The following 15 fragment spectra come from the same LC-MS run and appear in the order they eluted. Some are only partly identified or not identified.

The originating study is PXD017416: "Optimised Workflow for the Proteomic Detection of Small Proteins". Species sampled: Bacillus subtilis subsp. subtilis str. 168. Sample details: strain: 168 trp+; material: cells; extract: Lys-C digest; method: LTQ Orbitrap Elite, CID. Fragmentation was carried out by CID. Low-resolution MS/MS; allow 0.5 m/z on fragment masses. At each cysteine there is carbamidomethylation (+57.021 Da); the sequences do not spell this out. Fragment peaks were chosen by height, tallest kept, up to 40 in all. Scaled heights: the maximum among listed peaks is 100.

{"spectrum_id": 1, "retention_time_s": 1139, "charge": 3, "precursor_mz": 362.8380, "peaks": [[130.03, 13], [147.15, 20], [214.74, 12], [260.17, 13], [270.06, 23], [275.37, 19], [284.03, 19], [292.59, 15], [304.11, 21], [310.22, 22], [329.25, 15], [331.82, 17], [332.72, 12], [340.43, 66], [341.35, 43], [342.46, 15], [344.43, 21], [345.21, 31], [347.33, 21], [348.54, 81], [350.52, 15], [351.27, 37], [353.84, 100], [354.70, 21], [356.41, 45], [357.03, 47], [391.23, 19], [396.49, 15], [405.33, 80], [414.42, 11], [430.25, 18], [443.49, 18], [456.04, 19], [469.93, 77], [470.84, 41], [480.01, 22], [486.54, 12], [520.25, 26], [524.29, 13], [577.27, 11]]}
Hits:
- (carb)-DRDHELMK, probability 0.35
- something else, probability 0.65
Ions assigned: 348.54 = b5++, 405.33 = b6++, 357.03 = prec-H2O+++, 520.25 = y4+, 147.15 = y1+, 391.23 = y3+, 284.03 = b4++, 430.25 = b3+, 329.25 = y5++, 130.03 = y1-NH3+, 260.17 = y2-H2O+

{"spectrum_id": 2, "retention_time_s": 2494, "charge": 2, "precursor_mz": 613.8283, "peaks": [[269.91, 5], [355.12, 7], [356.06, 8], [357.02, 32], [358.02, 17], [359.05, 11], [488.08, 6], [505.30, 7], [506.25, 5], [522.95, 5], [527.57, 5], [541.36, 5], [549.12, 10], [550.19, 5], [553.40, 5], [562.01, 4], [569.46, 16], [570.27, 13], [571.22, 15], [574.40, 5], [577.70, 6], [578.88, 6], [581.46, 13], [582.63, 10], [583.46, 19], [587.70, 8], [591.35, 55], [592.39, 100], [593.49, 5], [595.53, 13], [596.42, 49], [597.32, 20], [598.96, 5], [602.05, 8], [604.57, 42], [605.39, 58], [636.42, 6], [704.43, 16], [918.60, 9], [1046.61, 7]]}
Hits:
- (carb)-HQTLLGATGTGK, probability 0.40
- something else, probability 0.60
Ions assigned: 591.35 = y7+, 604.57 = prec-H2O++, 704.43 = y8+, 918.60 = y10+, 505.30 = b4-H2O+, 1046.61 = y11+, 636.42 = b5+, 574.40 = y7-NH3+

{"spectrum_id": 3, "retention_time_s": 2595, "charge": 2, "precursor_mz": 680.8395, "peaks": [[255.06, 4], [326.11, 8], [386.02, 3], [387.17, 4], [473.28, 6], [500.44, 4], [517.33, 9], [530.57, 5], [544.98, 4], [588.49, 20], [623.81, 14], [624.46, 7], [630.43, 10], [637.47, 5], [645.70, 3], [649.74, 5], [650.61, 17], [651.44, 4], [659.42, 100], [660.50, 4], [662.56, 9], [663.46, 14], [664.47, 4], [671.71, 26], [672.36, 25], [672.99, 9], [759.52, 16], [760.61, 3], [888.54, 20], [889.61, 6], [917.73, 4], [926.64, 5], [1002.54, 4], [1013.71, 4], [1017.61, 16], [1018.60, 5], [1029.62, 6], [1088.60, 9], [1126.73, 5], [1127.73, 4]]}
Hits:
- (carb)-AASAEEELNAGKK, probability 0.85
- something else, probability 0.15
Modifications: carbamylation on the N-terminus; Calculated monoisotopic mass: 1359.6630 Da; Error: +1.0 ppm; Intensity explained: 42%; Backbone bonds with an ion: 9 of 12; Protein match: Ribosomal RNA small subunit methyltransferase G (rsmG, P25813); Position in protein: 174-186; Species: Bacillus subtilis
Ions assigned: 671.71 = prec-H2O++, 888.54 = y8+, 588.49 = y11++, 1017.61 = y9+, 759.52 = y7+, 623.81 = y12++, 630.43 = y6+, 1088.60 = y10+, 517.33 = y5+, 326.11 = b4-H2O+, 889.61 = y8+ isotope, 1029.62 = b10+, 473.28 = b5+, 1018.60 = y9+ isotope, 544.98 = y10++, 255.06 = b3-H2O+, 760.61 = y7+ isotope

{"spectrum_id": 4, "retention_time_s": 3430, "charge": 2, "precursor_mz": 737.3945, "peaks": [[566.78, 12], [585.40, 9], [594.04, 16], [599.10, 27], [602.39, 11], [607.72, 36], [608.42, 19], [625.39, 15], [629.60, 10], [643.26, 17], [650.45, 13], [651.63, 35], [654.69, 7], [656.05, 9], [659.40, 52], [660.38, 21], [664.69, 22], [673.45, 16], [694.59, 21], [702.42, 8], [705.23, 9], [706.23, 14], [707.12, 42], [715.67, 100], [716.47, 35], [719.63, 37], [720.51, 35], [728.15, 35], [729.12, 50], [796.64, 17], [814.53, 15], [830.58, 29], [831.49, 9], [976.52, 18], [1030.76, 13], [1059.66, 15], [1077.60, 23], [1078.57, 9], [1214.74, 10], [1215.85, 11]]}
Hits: no confident match

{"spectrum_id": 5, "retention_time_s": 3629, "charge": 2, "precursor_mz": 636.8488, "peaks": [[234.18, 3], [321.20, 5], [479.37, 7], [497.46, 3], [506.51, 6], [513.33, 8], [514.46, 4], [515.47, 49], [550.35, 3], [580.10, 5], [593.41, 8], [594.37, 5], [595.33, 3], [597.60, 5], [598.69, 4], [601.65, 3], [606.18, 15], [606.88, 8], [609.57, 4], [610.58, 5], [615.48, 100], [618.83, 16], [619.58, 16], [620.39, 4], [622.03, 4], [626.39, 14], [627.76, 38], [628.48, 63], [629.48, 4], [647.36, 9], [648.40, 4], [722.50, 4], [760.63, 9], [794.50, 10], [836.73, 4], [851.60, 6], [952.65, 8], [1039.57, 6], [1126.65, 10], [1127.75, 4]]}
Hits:
- (carb)-AELRLPAGTSSK, probability 0.85
- something else, probability 0.15
Modifications: carbamylation on the N-terminus; Calculated monoisotopic mass: 1271.6834 Da; Error: -0.2 ppm; Intensity explained: 41%; Backbone bonds with an ion: 10 of 11; Protein match: Uncharacterized protein YxbC (yxbC, P46327); Position in protein: 119-130; Species: Bacillus subtilis
Ions assigned: 515.47 = y10++, 627.76 = prec-H2O++, 626.39 = b5+, 794.50 = b7+, 1126.65 = b11+, 760.63 = y8+, 647.36 = y7+, 513.33 = b4+, 952.65 = b9+, 479.37 = y5+, 1039.57 = b10+, 851.60 = b8+, 580.10 = y11++, 321.20 = y3+, 1127.75 = b11+ isotope, 648.40 = y7+ isotope, 234.18 = y2+, 550.35 = y6+

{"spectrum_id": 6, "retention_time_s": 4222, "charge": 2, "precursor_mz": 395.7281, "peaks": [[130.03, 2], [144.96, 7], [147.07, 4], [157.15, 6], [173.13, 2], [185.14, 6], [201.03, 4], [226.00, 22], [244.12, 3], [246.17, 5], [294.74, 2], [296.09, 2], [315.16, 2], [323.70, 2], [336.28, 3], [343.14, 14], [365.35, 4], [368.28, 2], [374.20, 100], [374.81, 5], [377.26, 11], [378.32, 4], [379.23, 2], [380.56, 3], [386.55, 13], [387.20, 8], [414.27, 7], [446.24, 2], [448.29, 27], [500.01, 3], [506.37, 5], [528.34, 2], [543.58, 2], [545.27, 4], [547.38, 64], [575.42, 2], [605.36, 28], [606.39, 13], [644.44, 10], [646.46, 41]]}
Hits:
- (carb)-TVVAMVK, probability 0.90
Modifications: carbamylation on the N-terminus; Calculated monoisotopic mass: 789.4419 Da; Error: -0.3 ppm; Intensity explained: 53%; Backbone bonds with an ion: 6 of 6; Protein match: Probable fructose-bisphosphate aldolase (fbaA, P13243); Position in protein: 62-68; Species: Bacillus subtilis
Ions assigned: 547.38 = y5+, 646.46 = y6+, 448.29 = y4+, 226.00 = b2-H2O+, 343.14 = b3+, 386.55 = prec-H2O++, 377.26 = y3+, 644.44 = b6+, 414.27 = b4+, 144.96 = b1+, 246.17 = y2+, 545.27 = b5+, 147.07 = y1+, 244.12 = b2+, 323.70 = y6++, 315.16 = a3+

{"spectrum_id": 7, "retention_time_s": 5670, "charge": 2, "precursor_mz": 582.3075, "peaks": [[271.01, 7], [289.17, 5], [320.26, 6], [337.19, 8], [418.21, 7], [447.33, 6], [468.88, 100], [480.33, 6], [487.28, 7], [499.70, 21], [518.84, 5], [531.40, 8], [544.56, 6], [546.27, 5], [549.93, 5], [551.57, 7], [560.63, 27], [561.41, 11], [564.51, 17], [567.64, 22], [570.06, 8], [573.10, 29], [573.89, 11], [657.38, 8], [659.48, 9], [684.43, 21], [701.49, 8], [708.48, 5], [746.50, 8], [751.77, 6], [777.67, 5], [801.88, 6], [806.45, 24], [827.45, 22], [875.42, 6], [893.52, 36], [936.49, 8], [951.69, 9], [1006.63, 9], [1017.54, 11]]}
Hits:
- (carb)-NISFQLEAAK, probability 0.80
- something else, probability 0.20
Ions assigned: 893.52 = y8+, 573.10 = prec-H2O++, 806.45 = y7+, 1017.54 = b9+, 1006.63 = y9+, 659.48 = y6+, 746.50 = b6+, 531.40 = y5+, 418.21 = y4+, 487.28 = b4-H2O+, 447.33 = y8++, 289.17 = y3+

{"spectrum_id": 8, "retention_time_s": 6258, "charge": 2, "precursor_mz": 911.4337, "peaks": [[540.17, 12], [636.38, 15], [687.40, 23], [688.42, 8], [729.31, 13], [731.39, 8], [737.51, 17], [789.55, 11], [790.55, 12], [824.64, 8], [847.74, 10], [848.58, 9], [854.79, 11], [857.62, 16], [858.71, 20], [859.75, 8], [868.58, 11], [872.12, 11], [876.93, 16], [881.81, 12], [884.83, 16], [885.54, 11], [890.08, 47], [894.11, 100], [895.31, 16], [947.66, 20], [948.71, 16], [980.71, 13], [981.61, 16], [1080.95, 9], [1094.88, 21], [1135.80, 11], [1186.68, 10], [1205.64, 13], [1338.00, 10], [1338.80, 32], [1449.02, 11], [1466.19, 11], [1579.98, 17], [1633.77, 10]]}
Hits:
- NQLQDELDQ(deam)TNFDLK, probability 0.55
- NQLQ(deam)DELDQTNFDLK, probability 0.15
- N(deam)QLQDELDQTNFDLK, probability 0.10
- something else, probability 0.20
The fragments leave the site open.
Ions assigned, taking the likeliest candidate: 1338.80 = y11+, 1094.88 = y9+, 1579.98 = y13+, 737.51 = y6+, 981.61 = y8+, 636.38 = y5+, 1205.64 = y10-H2O+, 790.55 = y13++, 854.79 = y14++, 1186.68 = b10+, 824.64 = b7-NH3+

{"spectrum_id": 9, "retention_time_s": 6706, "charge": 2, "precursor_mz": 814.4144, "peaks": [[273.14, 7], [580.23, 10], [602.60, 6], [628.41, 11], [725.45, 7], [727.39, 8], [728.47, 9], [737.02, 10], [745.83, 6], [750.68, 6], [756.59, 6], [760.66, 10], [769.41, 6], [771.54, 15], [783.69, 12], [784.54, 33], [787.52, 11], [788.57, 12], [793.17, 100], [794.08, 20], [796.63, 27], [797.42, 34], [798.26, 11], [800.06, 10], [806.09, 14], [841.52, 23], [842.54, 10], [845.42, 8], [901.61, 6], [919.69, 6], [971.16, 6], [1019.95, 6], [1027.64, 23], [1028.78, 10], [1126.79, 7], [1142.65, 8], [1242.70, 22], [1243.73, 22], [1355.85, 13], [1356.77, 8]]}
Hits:
- (carb)-TKITNWNFTNFAK, probability 0.65
- TK(carb)ITNWNFTNFAK, probability 0.20
- something else, probability 0.15
The fragments leave the site open.
Protein match: Iron-sulfur cluster assembly protein SufD (sufD, O32165); Position in protein: 49-61; Species: Bacillus subtilis
Ions assigned, taking the likeliest candidate: 841.52 = y7+, 1027.64 = y8+, 1242.70 = y10+, 1355.85 = y11+, 787.52 = b6+, 580.23 = y5+, 842.54 = y7+ isotope, 1028.78 = y8+ isotope, 1356.77 = y11+ isotope, 727.39 = y6+, 273.14 = b2+, 769.41 = b6-H2O+, 901.61 = b7+

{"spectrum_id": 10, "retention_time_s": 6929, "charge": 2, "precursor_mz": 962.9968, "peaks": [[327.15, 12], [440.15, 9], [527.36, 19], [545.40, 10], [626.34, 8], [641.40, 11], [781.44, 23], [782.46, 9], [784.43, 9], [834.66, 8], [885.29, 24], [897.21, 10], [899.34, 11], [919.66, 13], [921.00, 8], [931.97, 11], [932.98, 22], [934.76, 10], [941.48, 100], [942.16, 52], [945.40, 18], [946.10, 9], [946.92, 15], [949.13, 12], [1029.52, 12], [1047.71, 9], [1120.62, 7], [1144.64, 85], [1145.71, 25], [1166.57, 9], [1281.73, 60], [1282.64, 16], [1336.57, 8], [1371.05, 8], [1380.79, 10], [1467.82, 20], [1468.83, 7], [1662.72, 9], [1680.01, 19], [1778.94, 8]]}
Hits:
- (carb)-LTSISVHPELSEEVDVK, probability 0.85
- something else, probability 0.15
Modifications: carbamylation on the N-terminus; Calculated monoisotopic mass: 1923.9789 Da; Error: +0.1 ppm; Intensity explained: 54%; Backbone bonds with an ion: 10 of 16; Protein match: Phosphoglucomutase (pgcA, P18159); Position in protein: 215-231; Species: Bacillus subtilis
Ions assigned: 1144.64 = y10+, 1281.73 = y11+, 1145.71 = y10+ isotope, 885.29 = y16++, 781.44 = b7+, 1467.82 = y13+, 527.36 = b5-H2O+, 1680.01 = b15+, 1282.64 = y11+ isotope, 327.15 = b3-H2O+, 1029.52 = y9-H2O+, 641.40 = y11++, 545.40 = b5+, 1380.79 = y12+, 782.46 = b7+ isotope, 1047.71 = y9+, 626.34 = b6-H2O+, 834.66 = y15++, 1778.94 = b16+, 1120.62 = b10+, 1468.83 = y13+ isotope

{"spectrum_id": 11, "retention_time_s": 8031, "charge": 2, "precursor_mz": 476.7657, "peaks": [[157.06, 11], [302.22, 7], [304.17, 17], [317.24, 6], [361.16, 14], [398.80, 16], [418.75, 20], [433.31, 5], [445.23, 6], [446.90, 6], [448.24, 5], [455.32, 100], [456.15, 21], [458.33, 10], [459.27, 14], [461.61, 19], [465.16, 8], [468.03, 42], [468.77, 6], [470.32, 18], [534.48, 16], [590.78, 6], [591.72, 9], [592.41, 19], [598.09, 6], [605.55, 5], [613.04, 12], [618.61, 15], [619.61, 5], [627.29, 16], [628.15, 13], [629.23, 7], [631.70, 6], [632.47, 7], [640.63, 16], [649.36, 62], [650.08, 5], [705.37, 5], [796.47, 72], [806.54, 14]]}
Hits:
- (carb)-IFGFQGLK, probability 0.85
- something else, probability 0.15
Modifications: carbamylation on the N-terminus; Calculated monoisotopic mass: 951.5178 Da; Error: -1.0 ppm; Intensity explained: 43%; Backbone bonds with an ion: 6 of 7; Protein match: Large ribosomal subunit assembly factor BipA (bipA, O07631); Position in protein: 256-263; Species: Bacillus subtilis
Ions assigned: 796.47 = y7+, 649.36 = y6+, 468.03 = prec-H2O++, 592.41 = y5+, 304.17 = b2+, 398.80 = y7++, 361.16 = b3+, 806.54 = b7+, 157.06 = b1+, 632.47 = y6-NH3+, 317.24 = y3+, 445.23 = y4+

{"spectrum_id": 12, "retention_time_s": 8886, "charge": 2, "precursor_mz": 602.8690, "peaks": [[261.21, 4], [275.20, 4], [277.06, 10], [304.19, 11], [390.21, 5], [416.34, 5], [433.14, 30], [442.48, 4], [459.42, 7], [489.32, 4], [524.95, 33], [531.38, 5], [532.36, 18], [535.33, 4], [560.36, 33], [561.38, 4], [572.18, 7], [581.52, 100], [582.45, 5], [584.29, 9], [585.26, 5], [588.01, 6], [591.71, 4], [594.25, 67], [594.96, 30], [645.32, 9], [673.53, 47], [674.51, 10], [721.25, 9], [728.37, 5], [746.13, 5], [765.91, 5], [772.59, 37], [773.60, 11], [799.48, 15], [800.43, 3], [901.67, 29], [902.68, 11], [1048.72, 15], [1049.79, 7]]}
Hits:
- (carb)-LFEVITALKK, probability 0.85
- something else, probability 0.15
Modifications: carbamylation on the N-terminus; Calculated monoisotopic mass: 1203.7227 Da; Error: +0.6 ppm; Intensity explained: 64%; Backbone bonds with an ion: 7 of 9; Protein match: Ribose import ATP-binding protein RbsA (rbsA, P36947); Position in protein: 178-187; Species: Bacillus subtilis
Ions assigned: 594.25 = prec-H2O++, 673.53 = y6+, 772.59 = y7+, 524.95 = y9++, 560.36 = y5+, 433.14 = b3+, 901.67 = y8+, 532.36 = b4+, 799.48 = b7-H2O+, 1048.72 = y9+, 902.68 = y8+ isotope, 773.60 = y7+ isotope, 304.19 = b2+, 674.51 = y6+ isotope, 645.32 = b5+, 459.42 = y4+, 1049.79 = y9+ isotope, 728.37 = b6-H2O+, 561.38 = y5+ isotope, 275.20 = y2+, 800.43 = b7-H2O+ isotope

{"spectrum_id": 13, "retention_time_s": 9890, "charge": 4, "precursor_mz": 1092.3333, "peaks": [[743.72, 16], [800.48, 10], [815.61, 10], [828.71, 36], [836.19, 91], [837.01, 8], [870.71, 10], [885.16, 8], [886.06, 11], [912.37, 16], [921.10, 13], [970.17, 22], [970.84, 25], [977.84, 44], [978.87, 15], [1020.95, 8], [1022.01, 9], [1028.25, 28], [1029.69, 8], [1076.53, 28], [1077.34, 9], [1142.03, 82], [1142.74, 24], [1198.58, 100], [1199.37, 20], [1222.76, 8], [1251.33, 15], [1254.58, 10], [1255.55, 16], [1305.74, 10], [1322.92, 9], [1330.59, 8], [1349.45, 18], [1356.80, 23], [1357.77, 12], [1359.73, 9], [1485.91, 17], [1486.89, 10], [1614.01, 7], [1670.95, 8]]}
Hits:
- (carb)-ISVTYEGLVHDVEQGSTILLDDGLIGLEVLDVDAAKREIK, probability 0.30
- something else, probability 0.70
Ions assigned: 1198.58 = y22++, 836.19 = b15++, 1142.03 = y21++, 828.71 = y15++, 1142.74 = b10+, 1356.80 = b12+ or y12+, 970.17 = y18++, 1485.91 = y13+, 743.72 = y13++ or b13++, 815.61 = y7+, 870.71 = y24+++ or b16-H2O++, 1486.89 = y13+ isotope, 1305.74 = y24++, 885.16 = y16++, 1029.69 = y9+, 1670.95 = b15+, 1614.01 = b14+

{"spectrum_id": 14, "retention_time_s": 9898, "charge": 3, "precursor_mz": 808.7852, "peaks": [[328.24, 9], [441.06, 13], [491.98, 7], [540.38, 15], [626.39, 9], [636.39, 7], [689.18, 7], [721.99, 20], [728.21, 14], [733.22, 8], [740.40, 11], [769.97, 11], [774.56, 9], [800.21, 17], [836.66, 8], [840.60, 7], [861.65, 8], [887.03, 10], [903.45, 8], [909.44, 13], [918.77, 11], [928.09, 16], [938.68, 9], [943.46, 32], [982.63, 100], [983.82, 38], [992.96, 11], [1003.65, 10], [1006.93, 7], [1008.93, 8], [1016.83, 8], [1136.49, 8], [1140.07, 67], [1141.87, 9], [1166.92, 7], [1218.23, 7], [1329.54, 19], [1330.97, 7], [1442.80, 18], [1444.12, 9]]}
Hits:
- (carb)-GVQLVLDAVLDYLPAPTDVAAIK, probability 0.35
- something else, probability 0.65
Ions assigned: 982.63 = y10+, 1140.07 = b22++, 983.82 = y10+ isotope, 943.46 = y18++, 721.99 = b13++, 1442.80 = b13+, 540.38 = b5+, 992.96 = y19++, 740.40 = a7+, 938.68 = b9+, 328.24 = b3+, 491.98 = y10++, 636.39 = b6-NH3+

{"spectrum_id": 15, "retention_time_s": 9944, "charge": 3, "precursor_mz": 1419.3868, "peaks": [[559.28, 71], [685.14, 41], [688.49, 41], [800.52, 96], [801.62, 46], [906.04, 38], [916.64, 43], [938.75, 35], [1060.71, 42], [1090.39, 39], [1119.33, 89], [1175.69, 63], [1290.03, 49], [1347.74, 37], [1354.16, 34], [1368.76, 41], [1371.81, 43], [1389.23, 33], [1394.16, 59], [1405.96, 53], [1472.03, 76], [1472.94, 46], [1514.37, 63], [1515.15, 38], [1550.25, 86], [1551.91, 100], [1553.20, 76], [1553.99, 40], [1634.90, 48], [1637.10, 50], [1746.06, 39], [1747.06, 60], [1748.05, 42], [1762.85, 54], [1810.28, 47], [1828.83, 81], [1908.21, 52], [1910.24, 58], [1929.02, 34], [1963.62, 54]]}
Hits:
- (carb)-DIMSLTENLVAHIAQEVLGTTTIQYGEEQIDLKPEWK, probability 0.25
- something else, probability 0.75
Ions assigned: 1551.91 = b14+, 800.52 = y6+, 1472.03 = y12+, 559.28 = y4+, 1762.85 = y14+, 1908.21 = b17+, 1634.90 = y13+, 1472.94 = y12+ isotope, 801.62 = y6+ isotope, 1060.71 = b9+, 1090.39 = y18++ or b20++, 938.75 = y15++